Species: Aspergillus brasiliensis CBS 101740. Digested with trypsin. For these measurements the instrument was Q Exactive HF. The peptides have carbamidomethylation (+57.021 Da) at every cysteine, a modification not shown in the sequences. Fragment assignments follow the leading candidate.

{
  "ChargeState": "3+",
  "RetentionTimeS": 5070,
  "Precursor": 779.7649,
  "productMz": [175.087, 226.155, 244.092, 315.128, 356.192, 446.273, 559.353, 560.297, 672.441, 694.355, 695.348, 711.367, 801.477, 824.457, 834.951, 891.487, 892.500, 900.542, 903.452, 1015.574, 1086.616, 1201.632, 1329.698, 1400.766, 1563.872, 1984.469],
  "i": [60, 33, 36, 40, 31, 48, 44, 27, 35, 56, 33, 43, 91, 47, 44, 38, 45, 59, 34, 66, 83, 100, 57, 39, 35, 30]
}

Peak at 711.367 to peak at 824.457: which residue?
A difference of 113.090 is observed; it matches leucine or isoleucine (L/I), residue mass 113.084.

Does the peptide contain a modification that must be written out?
No modifications to list.

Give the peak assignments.
446.273,y4
559.353,y5
672.441,y6
801.477,y7
900.542,y8
1015.574,y9
1086.616,y10
1201.632,y11
1329.698,y12
1400.766,y13
711.367,b8
824.457,b9
694.355,b8-NH3
244.092,QD internal
315.128,AQD internal

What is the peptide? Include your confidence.
QGGAVINALLAQDADVEILAVTR (99%)

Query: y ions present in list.
y4, y5, y6, y7, y8, y9, y10, y11, y12 and y13.

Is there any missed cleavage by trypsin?
Count: 0.

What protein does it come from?
NmrA-like domain-containing protein (ASPBRDRAFT_36379, A0A1L9UZQ4), residues 14 to 36.